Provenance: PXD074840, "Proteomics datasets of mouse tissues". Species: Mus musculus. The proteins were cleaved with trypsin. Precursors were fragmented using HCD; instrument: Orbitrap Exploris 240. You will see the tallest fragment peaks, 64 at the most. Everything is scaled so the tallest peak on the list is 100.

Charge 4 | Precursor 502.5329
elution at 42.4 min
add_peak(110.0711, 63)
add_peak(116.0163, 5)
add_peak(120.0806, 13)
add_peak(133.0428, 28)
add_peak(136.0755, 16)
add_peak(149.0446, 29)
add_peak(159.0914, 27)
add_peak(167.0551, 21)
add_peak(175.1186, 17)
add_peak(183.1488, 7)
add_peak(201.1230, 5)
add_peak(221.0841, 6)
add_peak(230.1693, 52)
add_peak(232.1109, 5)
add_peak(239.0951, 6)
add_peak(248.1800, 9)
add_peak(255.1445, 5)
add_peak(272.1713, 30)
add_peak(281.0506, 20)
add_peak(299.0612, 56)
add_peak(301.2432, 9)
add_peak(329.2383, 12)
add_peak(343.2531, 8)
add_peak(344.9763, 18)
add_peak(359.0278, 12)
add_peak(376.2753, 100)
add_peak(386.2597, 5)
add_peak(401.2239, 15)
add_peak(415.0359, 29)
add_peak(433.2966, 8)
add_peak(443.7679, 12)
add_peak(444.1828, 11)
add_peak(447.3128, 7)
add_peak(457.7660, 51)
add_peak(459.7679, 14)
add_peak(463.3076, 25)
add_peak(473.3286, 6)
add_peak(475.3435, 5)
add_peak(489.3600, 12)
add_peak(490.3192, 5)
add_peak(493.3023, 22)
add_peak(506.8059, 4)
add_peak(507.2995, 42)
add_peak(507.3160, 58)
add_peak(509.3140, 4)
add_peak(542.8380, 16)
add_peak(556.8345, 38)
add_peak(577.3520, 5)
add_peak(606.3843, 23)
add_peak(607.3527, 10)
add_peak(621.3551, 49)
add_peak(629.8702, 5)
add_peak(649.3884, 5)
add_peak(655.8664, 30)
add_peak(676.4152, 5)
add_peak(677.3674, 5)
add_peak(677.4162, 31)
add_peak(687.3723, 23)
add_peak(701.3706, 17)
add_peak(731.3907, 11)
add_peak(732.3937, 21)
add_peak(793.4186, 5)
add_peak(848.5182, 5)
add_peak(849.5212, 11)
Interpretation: RDGDK(+229.16)LVVEC(+57.02)VMK(+229.16)
Reliability: firm
Modifications: a TMT 6/10/11-plex tag on K5, carbamidomethylation on C10 and a TMT 6/10/11-plex tag on K13
Calculated monoisotopic mass: 2006.1058 Da
Precursor mass error: -1.7 ppm
Matched intensity: 39%
Bond coverage: 9 of 12
Protein: Fatty acid-binding protein, adipocyte (Fabp4, P04117)
Taxon: Mus musculus
Precursor neutral mass: 2006.102 Da
Fragment ions: y1 (376.2753); y2 (507.3160); intact tag (230.1693); b6(2+) (457.7660); b9(2+) (621.3551); b7(2+) (507.2995); b8(2+) (556.8345); imm C(cam) (133.0428); y3 (606.3843); b10(2+) (701.3706); b5(2+) (401.2239); b4 (444.1828)